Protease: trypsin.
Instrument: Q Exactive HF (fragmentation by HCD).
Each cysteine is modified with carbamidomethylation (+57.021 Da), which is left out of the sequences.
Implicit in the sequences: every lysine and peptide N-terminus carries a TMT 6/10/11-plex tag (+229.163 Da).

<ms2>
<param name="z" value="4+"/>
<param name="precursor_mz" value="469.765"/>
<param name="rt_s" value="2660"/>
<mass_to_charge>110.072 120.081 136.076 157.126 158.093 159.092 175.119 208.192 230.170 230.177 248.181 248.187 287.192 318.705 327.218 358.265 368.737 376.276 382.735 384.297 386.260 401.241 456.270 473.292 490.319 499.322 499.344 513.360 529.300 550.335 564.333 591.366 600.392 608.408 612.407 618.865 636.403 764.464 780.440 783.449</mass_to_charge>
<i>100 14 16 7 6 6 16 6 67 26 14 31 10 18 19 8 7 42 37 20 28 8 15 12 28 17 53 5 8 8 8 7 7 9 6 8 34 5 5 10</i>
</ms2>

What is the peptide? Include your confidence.
GVLHQFSGTETNK, 0.99

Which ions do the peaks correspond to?
mz,ion
110.07,Imm-H
230.17,intact tag
499.34,b3
376.28,y1
382.74,b5++
636.40,b4
386.26,b2
490.32,y2
318.71,b4++
456.27,b6++
120.08,Imm-F
473.29,y2-NH3
287.19,b1
608.41,a4
358.27,a2
591.37,y3
764.46,b5

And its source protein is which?
Adenylate kinase 4, mitochondrial (AK4, P27144), residues 189 to 201.

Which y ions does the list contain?
y1, y2 and y3.

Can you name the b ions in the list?
b1, b2, b3, b4, b5 and b6.

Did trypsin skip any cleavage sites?
There are none.